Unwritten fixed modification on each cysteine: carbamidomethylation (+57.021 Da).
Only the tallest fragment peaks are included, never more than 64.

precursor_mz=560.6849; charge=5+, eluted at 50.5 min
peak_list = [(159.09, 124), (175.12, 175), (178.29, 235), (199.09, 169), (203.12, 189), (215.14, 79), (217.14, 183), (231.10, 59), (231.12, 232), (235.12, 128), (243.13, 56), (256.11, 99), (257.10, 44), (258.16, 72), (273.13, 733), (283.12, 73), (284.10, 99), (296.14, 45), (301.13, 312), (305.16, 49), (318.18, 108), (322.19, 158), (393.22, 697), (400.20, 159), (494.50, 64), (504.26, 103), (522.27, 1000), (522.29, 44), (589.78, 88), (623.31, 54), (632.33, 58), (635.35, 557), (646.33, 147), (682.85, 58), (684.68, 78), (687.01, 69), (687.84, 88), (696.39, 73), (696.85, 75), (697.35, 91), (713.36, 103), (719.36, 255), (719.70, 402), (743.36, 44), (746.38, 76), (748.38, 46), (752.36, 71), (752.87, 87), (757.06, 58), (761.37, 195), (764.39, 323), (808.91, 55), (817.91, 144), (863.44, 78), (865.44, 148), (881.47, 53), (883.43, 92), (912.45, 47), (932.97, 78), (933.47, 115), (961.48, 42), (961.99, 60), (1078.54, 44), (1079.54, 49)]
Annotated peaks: 159.09 (Imm-W), 175.12 (y1), 203.12 (internal VM-CO), 215.14 (internal IT), 231.10 (internal TE), 231.12 (internal VM), 235.12 (internal PH), 243.13 (internal EL), 273.13 (a2), 283.12 (b2-H2O), 284.10 (b2-NH3), 301.13 (b2), 305.16 (y2-NH3), 318.18 (y5^2+), 322.19 (y2), 393.22 (y3), 400.20 (b3), 504.26 (y4-H2O), 522.27 (y4), 635.35 (y5), 687.01 (y17^3+), 719.36 (y12^2+), 746.38 (y6-H2O), 757.06 (y19^3+), 764.39 (y6), 865.44 (y7), 961.48 (y16^2+), 961.99 (y16^2+ isotope), 1078.54 (b9), 1079.54 (b9 isotope)
Matches:
- NWVMIPHVTHFDKTDITELEAFR, probability 0.99
Calculated monoisotopic mass: 2798.3850 Da | Error: +1.1 ppm | Backbone bonds with an ion: 14 of 22 | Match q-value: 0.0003 | Source protein: Dihydrolipoyllysine-residue acetyltransferase component of pyruvate dehydrogenase complex (aceF, P06959) | Position in protein: 419-441 | Neutral mass: 2798.388 Da

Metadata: Sample origin: Escherichia coli. The sample: run type: fraction series; strain: K12; material: affinity pull-down eluate from cell lysate; genotype: SPA-tagged yacL; treatment: anti-FLAG pull-down, bait YacL; extract: sulfo-SDA crosslinked tryptic peptides, peptide size exclusion fraction; fraction: SEC fraction 07. Proteins were cut into peptides with trypsin. The experiment used Orbitrap Fusion Lumos as its mass spectrometer.